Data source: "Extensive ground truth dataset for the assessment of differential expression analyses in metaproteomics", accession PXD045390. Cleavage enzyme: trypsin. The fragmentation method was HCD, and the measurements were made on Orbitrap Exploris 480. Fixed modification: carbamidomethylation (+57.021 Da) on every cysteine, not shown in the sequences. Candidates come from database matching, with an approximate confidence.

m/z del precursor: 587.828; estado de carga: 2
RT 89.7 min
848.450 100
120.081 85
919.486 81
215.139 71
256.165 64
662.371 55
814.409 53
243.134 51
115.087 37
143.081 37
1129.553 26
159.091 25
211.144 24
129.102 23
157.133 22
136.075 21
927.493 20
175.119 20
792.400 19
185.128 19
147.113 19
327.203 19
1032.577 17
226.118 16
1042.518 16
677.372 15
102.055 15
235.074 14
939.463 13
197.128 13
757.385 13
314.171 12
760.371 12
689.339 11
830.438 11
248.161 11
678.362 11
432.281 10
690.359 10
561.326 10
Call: AALAWTEALTK
P(correct): 0.99
Other contenders: nothing close
PTMs: none
Molecular formula: C54H87N13O16
Monoisotopic mass: 1173.6394 Da
Cleavages seen: 9 of 10
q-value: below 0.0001
Observed mass: 1173.641 Da
Stretches of unproven order: none
Marked peaks:
immonium E	102.06
a2	115.09
y1-H2O	129.10
b2	143.08
y1	147.11
AL-CO internal	157.13
immonium W	159.09
AL internal	185.13
LT-H2O internal	197.13
LT internal	215.14
y2	248.16
b3	256.17
b4	327.20
y4	432.28
y5	561.33
y6	662.37
b8	814.41
y7-H2O	830.44
y7	848.45
y8	919.49
b9	927.49
y9	1032.58
Probably mixed in: LEAAFTSDLGGYDKFK, 3+, precursor 587.96. Ions: b2 243.13, b3 314.17, y6 757.39, y9 1042.52, y10 1129.55